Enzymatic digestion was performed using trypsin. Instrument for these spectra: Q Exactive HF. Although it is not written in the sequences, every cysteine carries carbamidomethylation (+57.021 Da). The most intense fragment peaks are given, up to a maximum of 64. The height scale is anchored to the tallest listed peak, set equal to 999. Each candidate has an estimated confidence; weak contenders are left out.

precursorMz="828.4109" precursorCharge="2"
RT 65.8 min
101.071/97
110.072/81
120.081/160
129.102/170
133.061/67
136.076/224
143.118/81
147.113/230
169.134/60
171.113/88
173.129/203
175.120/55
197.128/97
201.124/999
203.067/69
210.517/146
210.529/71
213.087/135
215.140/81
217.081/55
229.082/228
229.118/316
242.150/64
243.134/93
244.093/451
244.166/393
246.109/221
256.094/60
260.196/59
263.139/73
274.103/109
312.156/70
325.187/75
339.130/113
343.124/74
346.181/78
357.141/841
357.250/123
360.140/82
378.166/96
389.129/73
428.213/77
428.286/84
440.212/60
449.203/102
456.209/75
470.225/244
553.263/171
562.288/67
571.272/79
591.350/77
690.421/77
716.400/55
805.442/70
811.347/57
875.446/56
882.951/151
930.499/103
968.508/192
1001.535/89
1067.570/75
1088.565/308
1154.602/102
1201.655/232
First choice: DISDASVYDVYALPK (99%)
Theoretical neutral mass: 1654.8090 Da; Share of listed intensity explained: 37%; Bond coverage: 11 of 14; Precursor neutral mass: 1654.807 Da
Interpreted peaks: 129.102 y1-H2O, 136.076 imm(Y), 147.113 y1, 201.124 a2, 229.118 b2, 244.166 y2, 256.094 SDA-H2O internal, 274.103 SDA internal, 357.250 y3, 378.166 VYD internal, 428.286 y4, 449.203 DVYA internal, 591.350 y5, 690.421 y6, 805.442 y7, 968.508 y8, 1067.570 y9, 1154.602 y10